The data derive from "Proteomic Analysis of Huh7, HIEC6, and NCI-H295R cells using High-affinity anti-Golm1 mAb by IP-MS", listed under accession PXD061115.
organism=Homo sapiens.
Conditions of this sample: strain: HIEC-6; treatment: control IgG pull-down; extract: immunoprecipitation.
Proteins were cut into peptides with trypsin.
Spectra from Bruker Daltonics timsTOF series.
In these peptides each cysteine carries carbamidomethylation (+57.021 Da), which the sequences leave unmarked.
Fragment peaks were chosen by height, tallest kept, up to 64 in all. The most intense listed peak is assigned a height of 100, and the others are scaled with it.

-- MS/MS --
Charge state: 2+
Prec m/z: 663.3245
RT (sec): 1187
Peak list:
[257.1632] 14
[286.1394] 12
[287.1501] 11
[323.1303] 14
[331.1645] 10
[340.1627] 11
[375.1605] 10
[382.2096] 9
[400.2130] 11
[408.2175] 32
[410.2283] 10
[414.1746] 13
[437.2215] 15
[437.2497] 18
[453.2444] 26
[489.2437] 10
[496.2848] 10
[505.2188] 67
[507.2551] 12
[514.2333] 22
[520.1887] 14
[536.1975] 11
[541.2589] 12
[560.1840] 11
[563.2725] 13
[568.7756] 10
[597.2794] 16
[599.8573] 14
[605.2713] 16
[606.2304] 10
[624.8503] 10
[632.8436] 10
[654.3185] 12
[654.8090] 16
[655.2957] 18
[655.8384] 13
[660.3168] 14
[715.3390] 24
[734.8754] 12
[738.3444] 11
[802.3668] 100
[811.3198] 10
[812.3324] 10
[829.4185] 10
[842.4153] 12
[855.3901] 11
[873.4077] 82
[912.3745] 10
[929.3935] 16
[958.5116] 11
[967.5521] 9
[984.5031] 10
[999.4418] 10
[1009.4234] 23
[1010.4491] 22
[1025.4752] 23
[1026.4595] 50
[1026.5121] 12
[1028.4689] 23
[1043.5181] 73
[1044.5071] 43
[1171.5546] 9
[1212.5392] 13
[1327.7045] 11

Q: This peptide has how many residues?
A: A total of 11 residues.

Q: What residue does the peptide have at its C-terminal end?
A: Arginine, written R.

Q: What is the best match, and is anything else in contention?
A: (+26)-QQGLASYDYVR [fairly confident, 85%]

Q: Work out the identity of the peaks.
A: y(2)-17 at 257.1632, b(3)-17 at 323.1303, b(3) at 340.1627, y(3) at 437.2497, b(4) at 453.2444, b(5)-17 at 507.2551, precursor-18^2+ at 654.3185, precursor-17^2+ at 654.8090, y(5) at 715.3390, y(6) at 802.3668, y(7)-18 at 855.3901, y(7) at 873.4077, y(9) at 1043.5181, y(10) at 1171.5546

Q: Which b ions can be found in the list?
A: b3 and b4.